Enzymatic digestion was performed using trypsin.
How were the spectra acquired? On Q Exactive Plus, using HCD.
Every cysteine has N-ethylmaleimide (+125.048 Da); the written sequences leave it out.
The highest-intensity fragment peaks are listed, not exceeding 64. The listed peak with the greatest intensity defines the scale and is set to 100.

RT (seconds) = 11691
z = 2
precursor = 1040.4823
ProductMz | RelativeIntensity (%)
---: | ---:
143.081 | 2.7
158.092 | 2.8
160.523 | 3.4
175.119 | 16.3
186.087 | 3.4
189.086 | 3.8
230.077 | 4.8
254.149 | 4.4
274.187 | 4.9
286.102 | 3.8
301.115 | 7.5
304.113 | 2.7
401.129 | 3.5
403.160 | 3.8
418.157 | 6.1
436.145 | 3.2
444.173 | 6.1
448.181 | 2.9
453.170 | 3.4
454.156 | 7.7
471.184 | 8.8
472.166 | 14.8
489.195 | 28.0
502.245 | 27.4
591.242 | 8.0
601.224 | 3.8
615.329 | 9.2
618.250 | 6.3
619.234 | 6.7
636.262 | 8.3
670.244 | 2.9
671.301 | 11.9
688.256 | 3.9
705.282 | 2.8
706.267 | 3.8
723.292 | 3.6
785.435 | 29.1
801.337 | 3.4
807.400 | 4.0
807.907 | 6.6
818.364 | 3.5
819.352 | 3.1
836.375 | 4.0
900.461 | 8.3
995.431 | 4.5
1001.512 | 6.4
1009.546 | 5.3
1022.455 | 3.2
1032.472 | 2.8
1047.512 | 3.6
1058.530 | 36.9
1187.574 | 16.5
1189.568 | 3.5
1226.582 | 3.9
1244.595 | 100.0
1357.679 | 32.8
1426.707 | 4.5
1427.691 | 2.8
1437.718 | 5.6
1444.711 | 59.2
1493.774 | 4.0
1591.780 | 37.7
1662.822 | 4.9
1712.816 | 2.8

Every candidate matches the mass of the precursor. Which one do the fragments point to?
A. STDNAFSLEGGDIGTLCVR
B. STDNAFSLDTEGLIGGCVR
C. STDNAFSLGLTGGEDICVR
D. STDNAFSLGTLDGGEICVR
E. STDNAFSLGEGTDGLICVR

Candidate E.

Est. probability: 99%
What each peak is: 175.119 -> y_1, 274.187 -> y_2, 502.245 -> y_3, 615.329 -> y_4, 785.435 -> y_6, 900.461 -> y_7, 1001.512 -> y_8, 1058.530 -> y_9, 1187.574 -> y_10, 1244.595 -> y_11, 1357.679 -> y_12, 1444.711 -> y_13, 1591.780 -> y_14, 1662.822 -> y_15, 189.086 -> b_2, 304.113 -> b_3, 418.157 -> b_4, 489.195 -> b_5, 636.262 -> b_6, 723.292 -> b_7, 836.375 -> b_8, 158.092 -> y_1-NH3, 1226.582 -> y_11-H2O, 1426.707 -> y_13-H2O, 1427.691 -> y_13-NH3, 286.102 -> b_3-H2O, 401.129 -> b_4-NH3, 471.184 -> b_5-H2O, 472.166 -> b_5-NH3, 618.250 -> b_6-H2O, 619.234 -> b_6-NH3, 705.282 -> b_7-H2O, 706.267 -> b_7-NH3, 818.364 -> b_8-H2O, 819.352 -> b_8-NH3, 186.087 -> int NA, 230.077 -> int DN, 301.115 -> int DNA, 448.181 -> int DNAF